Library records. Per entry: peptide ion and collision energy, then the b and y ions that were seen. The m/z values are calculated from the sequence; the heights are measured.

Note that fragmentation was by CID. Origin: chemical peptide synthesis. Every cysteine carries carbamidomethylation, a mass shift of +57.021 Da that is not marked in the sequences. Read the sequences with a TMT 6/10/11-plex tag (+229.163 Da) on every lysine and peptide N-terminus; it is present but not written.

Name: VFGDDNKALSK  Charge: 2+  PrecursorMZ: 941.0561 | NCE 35
329.239 [18.0] (b1)
376.276 [16.0] (y1)
463.308 [24.0] (y2)
476.307 [13.0] (b2)
502.847 [5.0] (y5++)
533.328 [5.0] (b3)
559.869 [87.0] (y6++)
576.392 [15.0] (y3)
617.382 [68.0] (y7++)
647.429 [28.0] (y4)
648.355 [75.0] (b4)
653.364 [11.0] (b8++)
674.895 [4.0] (y8++)
703.406 [8.0] (y9++)
709.906 [16.0] (b9++)
753.422 [11.0] (b10++)
763.382 [100.0] (b5)
776.940 [57.0] (y10++)
877.425 [22.0] (b6)
1004.687 [12.0] (y5)
1118.730 [95.0] (y6)
1233.757 [62.0] (y7)
1234.683 [36.0] (b7)
1305.720 [15.0] (b8)
1348.784 [5.0] (y8)
1405.805 [18.0] (y9)
1418.804 [23.0] (b9)
1505.836 [14.0] (b10)
1552.874 [34.0] (y10)

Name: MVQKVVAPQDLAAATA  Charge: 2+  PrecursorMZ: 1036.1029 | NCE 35
588.338 [2.0] (b3)
632.325 [1.0] (y7)
720.444 [6.0] (b9++)
777.958 [42.0] (b10++)
834.500 [42.0] (b11++)
856.001 [4.0] (y15++)
857.436 [15.0] (y9)
870.018 [72.0] (b12++)
905.537 [100.0] (b13++)
928.473 [5.0] (y10)
941.055 [88.0] (b14++)
945.596 [10.0] (b4)
991.579 [74.0] (b15++)
1027.542 [1.0] (y11)
1044.664 [6.0] (b5)
1143.732 [30.0] (b6)
1214.770 [46.0] (b7)
1439.881 [2.0] (b9)
1554.908 [3.0] (b10)

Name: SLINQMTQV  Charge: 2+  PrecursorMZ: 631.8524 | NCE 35
246.145 [13.6] (y2)
317.202 [4.5] (b1)
347.193 [27.3] (y3)
430.286 [13.6] (b2)
478.233 [13.6] (y4)
543.370 [81.9] (b3)
606.292 [13.6] (y5)
657.413 [22.7] (b4)
720.334 [31.8] (y6)
785.472 [36.4] (b5)
833.419 [13.6] (y7)
916.512 [100.0] (b6)
946.503 [4.5] (y8)
1017.560 [95.4] (b7)
1145.619 [4.5] (b8)

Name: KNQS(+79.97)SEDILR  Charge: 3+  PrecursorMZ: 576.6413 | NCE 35
175.119 [13.0] (y1)
288.203 [5.0] (y2)
294.218 [7.0] (b1++)
351.239 [15.0] (b2++)
366.698 [2.0] (y6++)
401.287 [95.0] (y3)
415.268 [20.0] (b3++)
450.197 [100.0] (y7++)
498.768 [23.0] (b4++)
514.226 [11.0] (y8++)
516.314 [19.0] (y4)
542.284 [3.0] (b5++)
587.428 [4.0] (b1)
606.805 [25.0] (b6++)
645.357 [5.0] (y5)
664.318 [94.0] (b7++)
701.471 [7.0] (b2)
720.860 [20.0] (b8++)
732.389 [35.0] (y6)
777.402 [35.0] (b9++)
829.530 [2.0] (b3)
899.387 [3.0] (y7)
996.528 [5.0] (b4)

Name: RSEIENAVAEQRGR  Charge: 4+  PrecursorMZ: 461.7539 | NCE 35
175.119 [2.0] (y1)
193.639 [2.0] (b1++)
232.140 [8.0] (y2)
237.155 [3.0] (b2++)
258.654 [87.0] (y4++)
272.488 [1.0] (y7+++)
301.677 [17.0] (b3++)
323.175 [2.0] (y5++)
358.219 [2.0] (b4++)
358.694 [9.0] (y6++)
408.228 [13.0] (y7++)
422.740 [18.0] (b5++)
443.746 [6.0] (y8++)
479.761 [23.0] (b6++)
500.768 [44.0] (y9++)
515.280 [68.0] (b7++)
516.300 [12.0] (y4)
538.292 [3.0] (b12+++)
557.299 [15.0] (b13+++)
565.289 [49.0] (y10++)
600.333 [23.0] (b9++)
602.346 [1.0] (b3)
621.831 [20.0] (y11++)
645.343 [1.0] (y5)
664.854 [100.0] (b10++)
686.352 [3.0] (y12++)
716.380 [2.0] (y6)
729.868 [2.0] (y13++)
844.473 [2.0] (b5)
1029.553 [2.0] (b7)

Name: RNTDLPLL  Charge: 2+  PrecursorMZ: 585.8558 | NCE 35
245.186 [5.0] (y2)
342.239 [20.0] (y3)
358.698 [100.0] (b4++)
386.271 [2.0] (b1)
415.240 [29.0] (b5++)
455.323 [37.0] (y4)
463.766 [78.0] (b6++)
500.314 [2.0] (b2)
520.309 [80.0] (b7++)
601.362 [1.0] (b3)
716.389 [70.0] (b4)
785.440 [2.0] (y7)
829.473 [40.0] (b5)
1039.610 [3.0] (b7)

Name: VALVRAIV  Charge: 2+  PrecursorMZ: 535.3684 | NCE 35
231.170 [1.0] (y2)
329.239 [6.0] (b1)
371.253 [3.0] (y7++)
384.768 [20.0] (b5++)
400.276 [5.0] (b2)
420.287 [10.0] (b6++)
458.309 [2.0] (y4)
476.829 [23.0] (b7++)
513.360 [100.0] (b3)
557.377 [2.0] (y5)
612.428 [7.0] (b4)
670.461 [3.0] (y6)
741.498 [16.0] (y7)

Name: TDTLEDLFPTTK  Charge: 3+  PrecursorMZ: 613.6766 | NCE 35
331.218 [1.1] (b1)
338.216 [74.7] (y4++)
376.276 [20.7] (y1)
411.750 [23.0] (y5++)
468.292 [2.3] (y6++)
477.323 [14.9] (y2)
525.805 [1.1] (y7++)
547.292 [2.3] (b3)
578.371 [14.9] (y3)
590.327 [4.6] (y8++)
646.869 [2.3] (y9++)
660.377 [3.4] (b4)
675.424 [100.0] (y4)
697.392 [1.1] (y10++)
754.906 [1.1] (y11++)
789.419 [1.1] (b5)
822.492 [5.7] (y5)
904.446 [14.9] (b6)
1017.530 [29.9] (b7)
1164.599 [40.2] (b8)